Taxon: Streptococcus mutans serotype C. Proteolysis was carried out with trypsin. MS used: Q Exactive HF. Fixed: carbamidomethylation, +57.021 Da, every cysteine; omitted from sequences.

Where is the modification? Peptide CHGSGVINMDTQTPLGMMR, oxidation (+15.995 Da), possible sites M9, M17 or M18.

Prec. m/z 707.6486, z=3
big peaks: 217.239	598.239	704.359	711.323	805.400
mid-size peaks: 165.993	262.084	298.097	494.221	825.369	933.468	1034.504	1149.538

Fits M9, not M17: y6 at 704.359, y7 at 805.400 and y8 at 933.468. The modification must be on M9, not on M18, to fit y6 at 704.359, y7 at 805.400 and y8 at 933.468. CHGSGVINM[Oxidation]DTQTPLGMMR, modified at M9.

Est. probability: 99%
Peak labels: 704.359 is y6; 598.239 is b6; 805.400 is y7; 711.323 is b7; 933.468 is y8; 1034.504 is y9; 494.221 is y4; 298.097 is b2; 825.369 is b8; 1149.538 is y10; 262.084 is int. NM[Oxidation]